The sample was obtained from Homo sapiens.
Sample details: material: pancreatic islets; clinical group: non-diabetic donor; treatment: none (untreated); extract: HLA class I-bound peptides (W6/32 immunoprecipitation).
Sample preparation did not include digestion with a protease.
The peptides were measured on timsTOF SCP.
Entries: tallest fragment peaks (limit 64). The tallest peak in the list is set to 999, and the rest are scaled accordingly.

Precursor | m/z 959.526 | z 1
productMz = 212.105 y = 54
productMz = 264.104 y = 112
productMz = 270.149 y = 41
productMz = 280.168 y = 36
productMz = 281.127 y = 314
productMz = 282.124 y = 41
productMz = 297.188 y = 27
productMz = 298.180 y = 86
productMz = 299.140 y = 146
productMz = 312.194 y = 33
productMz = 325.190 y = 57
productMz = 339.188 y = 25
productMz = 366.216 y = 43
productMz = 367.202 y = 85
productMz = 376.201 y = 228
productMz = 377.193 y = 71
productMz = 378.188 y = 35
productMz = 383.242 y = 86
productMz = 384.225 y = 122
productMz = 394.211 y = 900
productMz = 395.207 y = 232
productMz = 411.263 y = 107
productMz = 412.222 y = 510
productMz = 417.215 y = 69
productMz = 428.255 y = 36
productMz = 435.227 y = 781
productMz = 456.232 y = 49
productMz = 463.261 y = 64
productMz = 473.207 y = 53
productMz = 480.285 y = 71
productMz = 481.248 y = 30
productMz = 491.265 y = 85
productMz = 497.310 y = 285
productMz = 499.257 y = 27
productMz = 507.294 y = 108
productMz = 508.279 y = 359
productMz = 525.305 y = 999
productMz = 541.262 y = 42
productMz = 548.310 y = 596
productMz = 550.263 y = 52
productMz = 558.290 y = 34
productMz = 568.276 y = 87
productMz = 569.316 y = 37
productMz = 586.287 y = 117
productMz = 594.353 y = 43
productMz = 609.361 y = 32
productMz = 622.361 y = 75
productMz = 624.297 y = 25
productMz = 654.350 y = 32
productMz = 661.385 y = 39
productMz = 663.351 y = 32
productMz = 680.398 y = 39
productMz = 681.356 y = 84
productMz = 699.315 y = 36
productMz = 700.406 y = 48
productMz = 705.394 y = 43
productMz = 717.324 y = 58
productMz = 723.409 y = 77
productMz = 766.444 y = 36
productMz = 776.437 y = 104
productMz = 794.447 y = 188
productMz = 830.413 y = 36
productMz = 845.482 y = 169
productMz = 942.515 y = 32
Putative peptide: NPSILPTAF
Reliability: secure, 99%
Mods: none
Backbone bonds with an ion: 8 of 8
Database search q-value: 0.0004
Source protein: Bax inhibitor 1 (TMBIM6, P55061)
Location: 110-118
Protein's organism: Homo sapiens
Peak labels:
b2 212.105
internal PTA 270.149
internal PSI-H2O 280.168
internal PSI 298.180
b3 299.140
internal LPT 312.194
a4 384.225
b4-H2O 394.211
internal PSIL 411.263
b4 412.222
y4-H2O 417.215
y4 435.227
a5 497.310
b5-H2O 507.294
b5-NH3 508.279
b5 525.305
y5 548.310
internal PSILPT 609.361
b6 622.361
b7-H2O 705.394
b7 723.409
a8 766.444
b8-H2O 776.437
b8 794.447
y8 845.482